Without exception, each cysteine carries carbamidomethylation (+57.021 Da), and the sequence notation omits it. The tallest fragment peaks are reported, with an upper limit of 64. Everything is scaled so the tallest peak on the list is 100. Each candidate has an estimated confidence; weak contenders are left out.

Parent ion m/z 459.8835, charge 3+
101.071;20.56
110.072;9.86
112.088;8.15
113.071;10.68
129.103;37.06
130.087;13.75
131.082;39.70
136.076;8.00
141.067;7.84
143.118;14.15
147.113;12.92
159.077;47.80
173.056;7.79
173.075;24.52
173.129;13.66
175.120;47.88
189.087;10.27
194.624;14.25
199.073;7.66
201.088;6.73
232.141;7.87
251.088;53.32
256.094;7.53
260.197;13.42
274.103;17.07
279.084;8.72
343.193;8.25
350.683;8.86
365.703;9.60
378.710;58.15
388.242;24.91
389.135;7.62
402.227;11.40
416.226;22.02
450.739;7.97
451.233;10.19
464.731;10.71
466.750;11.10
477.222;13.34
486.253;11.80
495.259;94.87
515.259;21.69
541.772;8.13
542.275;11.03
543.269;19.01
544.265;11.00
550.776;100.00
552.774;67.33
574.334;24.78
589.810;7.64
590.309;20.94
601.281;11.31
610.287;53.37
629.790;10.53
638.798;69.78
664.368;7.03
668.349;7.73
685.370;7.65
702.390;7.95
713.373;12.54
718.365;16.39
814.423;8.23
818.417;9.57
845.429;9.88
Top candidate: TGDDGTTGLGDGRR
Probability correct: 99%
Other candidates: none found
Modified residues: none; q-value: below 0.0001; Precursor neutral mass: 1376.629 Da; Order taken from the database: G8-D11, G12-R13
Annotation:
- 175.120: y1
- 388.242: y3
- 194.624: y3(2+)
- 365.703: y7(2+)
- 416.226: y8(2+)
- 466.750: y9(2+)
- 495.259: y10(2+)
- 552.774: y11(2+)
- 610.287: y12(2+)
- 638.798: y13(2+)
- 159.077: b2
- 274.103: b3
- 389.135: b4
- 542.275: y5-18
- 543.269: y5-17
- 713.373: y7-17
- 814.423: y8-17
- 486.253: y10-18(2+)
- 544.265: y11-17(2+)
- 601.281: y12-18(2+)
- 629.790: y13-18(2+)
- 141.067: b2-18
- 256.094: b3-18
- 131.082: a2
- 173.056: int GD
- 112.088: imm. R-17

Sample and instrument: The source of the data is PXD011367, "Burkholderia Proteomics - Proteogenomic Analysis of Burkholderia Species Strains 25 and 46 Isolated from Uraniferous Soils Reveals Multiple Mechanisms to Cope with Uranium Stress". organism=Burkholderia sp. H5.7(2011). The sample: strain: SRS-46; genome: SAMN08567954; material: cells; treatment: uranyl nitrate; dose: 1000 µM uranium; time: 1 day; medium: 4 M medium with 0.04% yeast extract. Digestion: trypsin. Which instrument? Q Exactive.